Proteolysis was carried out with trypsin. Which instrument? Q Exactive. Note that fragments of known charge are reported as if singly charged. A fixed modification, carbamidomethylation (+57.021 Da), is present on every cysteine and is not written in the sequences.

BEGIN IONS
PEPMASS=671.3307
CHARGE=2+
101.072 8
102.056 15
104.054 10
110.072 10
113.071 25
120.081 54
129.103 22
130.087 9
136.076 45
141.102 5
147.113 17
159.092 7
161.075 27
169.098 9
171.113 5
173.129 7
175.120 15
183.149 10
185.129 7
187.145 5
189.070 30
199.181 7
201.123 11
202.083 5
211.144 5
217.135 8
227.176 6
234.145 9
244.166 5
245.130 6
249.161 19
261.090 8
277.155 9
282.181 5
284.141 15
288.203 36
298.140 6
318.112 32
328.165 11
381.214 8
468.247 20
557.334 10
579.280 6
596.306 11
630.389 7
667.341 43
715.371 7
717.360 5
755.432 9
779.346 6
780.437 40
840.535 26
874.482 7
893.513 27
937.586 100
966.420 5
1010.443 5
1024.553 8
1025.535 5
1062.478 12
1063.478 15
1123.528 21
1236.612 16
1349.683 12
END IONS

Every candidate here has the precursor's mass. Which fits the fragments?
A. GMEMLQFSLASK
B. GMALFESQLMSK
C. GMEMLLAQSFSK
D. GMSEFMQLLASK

C: GMEMLLAQSFSK. b and y ions matched in the spectrum: 7 for A, 3 for B, 10 for C and 3 for D.

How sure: high, 99%
Fragment matches: 147.113 is y1; 234.145 is y2; 381.214 is y3; 468.247 is y4; 596.306 is y5; 667.341 is y6; 893.513 is y8; 1024.553 is y9; 189.070 is b2; 318.112 is b3; 129.103 is y1-H2O; 130.087 is y1-NH3; 579.280 is y5-NH3; 161.075 is a2; 101.072 is imm. Q; 102.056 is imm. E; 104.054 is imm. M; 120.081 is imm. F